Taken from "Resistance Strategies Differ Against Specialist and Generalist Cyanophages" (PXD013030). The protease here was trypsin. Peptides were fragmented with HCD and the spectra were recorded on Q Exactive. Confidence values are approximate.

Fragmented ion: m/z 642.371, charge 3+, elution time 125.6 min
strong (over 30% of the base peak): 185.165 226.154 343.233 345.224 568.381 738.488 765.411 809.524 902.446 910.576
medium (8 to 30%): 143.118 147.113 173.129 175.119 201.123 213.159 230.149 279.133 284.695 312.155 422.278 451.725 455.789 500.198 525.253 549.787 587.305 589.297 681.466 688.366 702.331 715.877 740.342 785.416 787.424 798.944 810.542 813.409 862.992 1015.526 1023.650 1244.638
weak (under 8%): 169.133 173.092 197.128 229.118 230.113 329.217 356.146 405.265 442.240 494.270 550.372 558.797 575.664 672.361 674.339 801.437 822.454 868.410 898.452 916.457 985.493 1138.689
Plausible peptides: {"VTKEESIDLTAGIPKPVK": "99%"}
Modified residues: none | Chemical formula: C86H149N21O28 | Theoretical neutral mass: 1924.0881 Da | Share of listed intensity explained: 61% | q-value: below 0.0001 | Residues whose order the peaks leave open: V1-T2, P14-K15, P16-V17
Explained peaks: 147.11 [y1], 343.23 [y3], 568.38 [y5], 284.70 [y5^2+], 681.47 [y6], 738.49 [y7], 809.52 [y8], 405.27 [y8^2+], 910.58 [y9], 455.79 [y9^2+], 1023.65 [y10], 1138.69 [y11], 798.94 [y15^2+], 862.99 [y16^2+], 575.66 [y16^3+], 201.12 [b2], 329.22 [b3], 587.31 [b5], 674.34 [b6], 787.42 [b7], 902.45 [b8], 451.73 [b8^2+], 1015.53 [b9], 558.80 [b10^2+], 1244.64 [b12], 549.79 [b10-H2O^2+], 173.13 [a2], 169.13 [int. PV-CO], 173.09 [int. TA], 197.13 [int. PV], 226.15 [int. PK], 229.12 [int. ID], 230.11 [int. TAG], 230.15 [int. TK], 422.28 [int. PKPV]